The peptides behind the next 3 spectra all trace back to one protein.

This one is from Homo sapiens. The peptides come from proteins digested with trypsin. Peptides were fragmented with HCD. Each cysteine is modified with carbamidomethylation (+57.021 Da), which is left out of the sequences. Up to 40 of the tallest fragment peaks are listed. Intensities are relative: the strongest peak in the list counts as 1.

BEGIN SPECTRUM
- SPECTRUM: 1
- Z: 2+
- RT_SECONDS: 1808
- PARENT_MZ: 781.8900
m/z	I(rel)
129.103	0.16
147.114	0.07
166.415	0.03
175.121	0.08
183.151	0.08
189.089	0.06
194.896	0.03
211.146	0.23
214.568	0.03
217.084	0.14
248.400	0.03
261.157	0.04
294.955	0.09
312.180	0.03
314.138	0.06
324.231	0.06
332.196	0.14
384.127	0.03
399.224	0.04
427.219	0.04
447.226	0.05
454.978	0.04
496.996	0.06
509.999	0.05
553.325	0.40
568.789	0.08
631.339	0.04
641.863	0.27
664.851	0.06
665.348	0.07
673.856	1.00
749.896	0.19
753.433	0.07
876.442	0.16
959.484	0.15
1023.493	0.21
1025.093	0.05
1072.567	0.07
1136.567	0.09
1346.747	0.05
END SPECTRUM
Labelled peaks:
  147.114 y1 +K
  261.157 y2 +N
  332.196 y3 +A
  447.226 y4 +D
  876.442 y8
  1023.493 y9 +M(+15.99)
  1136.567 y10 +L
  568.789 y10 2+
  673.856 y12 2+ +PL
  217.084 b2 +SE
  314.138 b3 +P
  427.219 b4 +L
  129.103 y1-H2O
  959.484 y9-CH4SO
  1072.567 y10-CH4SO
  641.863 y12-CH4SO 2+
  664.851 y12-H2O 2+
  665.348 y12-NH3 2+
  189.089 a2
  749.896 prec-CH4SO 2+
  183.151 internal PL-CO
  211.146 internal PL
  324.231 internal PLL
Match: SEPLLM(+15.99)SDKVDANK
Estimated confidence: 0.90

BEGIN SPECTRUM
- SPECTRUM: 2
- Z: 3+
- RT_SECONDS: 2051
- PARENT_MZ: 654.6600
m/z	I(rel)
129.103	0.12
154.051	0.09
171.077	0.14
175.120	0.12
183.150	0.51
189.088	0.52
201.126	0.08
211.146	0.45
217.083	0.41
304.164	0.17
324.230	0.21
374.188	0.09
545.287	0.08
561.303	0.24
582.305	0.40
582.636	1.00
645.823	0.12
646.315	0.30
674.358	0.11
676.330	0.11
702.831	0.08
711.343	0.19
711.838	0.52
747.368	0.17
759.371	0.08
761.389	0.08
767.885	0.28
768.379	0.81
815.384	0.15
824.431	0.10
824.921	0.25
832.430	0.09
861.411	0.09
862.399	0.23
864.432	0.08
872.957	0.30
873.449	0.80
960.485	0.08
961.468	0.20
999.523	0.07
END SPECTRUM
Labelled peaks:
  175.120 y1 +R
  304.164 y2 +E
  561.303 y4 +KE
  676.330 y5 +N(+0.98)
  747.368 y6 +A
  374.188 y6 2+
  862.399 y7 +D
  961.468 y8 +V
  545.287 y9 2+ +K
  646.315 y11 2+ +SD
  711.838 y12 2+ +M
  768.379 y13 2+ +L
  824.921 y14 2+ +L
  873.449 y15 2+ +P
  582.636 y15 3+
  217.083 b2 +SE
  702.831 y12-H2O 2+
  759.371 y13-H2O 2+
  189.088 a2
  183.150 internal PL-CO
  211.146 internal PL
  324.230 internal PLL
Match: SEPLLMSDKVDAN(+0.98)KEER
Estimated confidence: 0.99

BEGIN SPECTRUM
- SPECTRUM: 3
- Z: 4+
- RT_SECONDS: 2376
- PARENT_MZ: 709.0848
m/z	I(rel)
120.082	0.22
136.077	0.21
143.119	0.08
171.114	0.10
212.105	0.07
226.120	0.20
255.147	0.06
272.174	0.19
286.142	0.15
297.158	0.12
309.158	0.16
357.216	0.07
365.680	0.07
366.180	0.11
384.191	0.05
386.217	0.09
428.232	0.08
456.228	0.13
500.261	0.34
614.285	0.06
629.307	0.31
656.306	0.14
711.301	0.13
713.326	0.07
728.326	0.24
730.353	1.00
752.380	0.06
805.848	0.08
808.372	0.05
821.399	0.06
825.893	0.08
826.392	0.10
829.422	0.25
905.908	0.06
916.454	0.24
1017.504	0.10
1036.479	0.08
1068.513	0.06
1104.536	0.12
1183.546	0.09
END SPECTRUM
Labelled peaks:
  272.174 y2 +PR
  386.217 y3 +N
  500.261 y4 +N
  629.307 y5 +E
  730.353 y6 +T
  365.680 y6 2+
  829.422 y7 +V
  916.454 y8 +S
  1017.504 y9 +T
  1104.536 y10 +S
  825.893 y15 2+
  171.114 b2 +VA
  286.142 b3 +D
  614.285 b6 +VND
  728.326 b7 +N
  1036.479 b10 +PPN
  1183.546 b11 +F
  255.147 y2-NH3
  711.301 b7-NH3
  143.119 a2
  212.105 internal NP
  226.120 internal PQ
  297.158 internal PQA
  309.158 internal NPP
  384.191 internal PQAS
  456.228 internal PPNF
  120.082 Imm-F
  136.077 Imm-Y
  826.392 y15 2+ iso1
Match: VADVNDNPPNFPQASYSTSVTENNPR
Estimated confidence: 0.99

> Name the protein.
Protocadherin gamma-A5 (PCDHGA5, Q9Y5G8).

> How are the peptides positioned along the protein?
VADVNDNPPNFPQASYSTSVTENNPR (442-467), SEPLLMSDKVDANK (788-801), SEPLLMSDKVDANKEER (788-804).

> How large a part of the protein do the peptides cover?
In residues: 43 of 931, or 5%.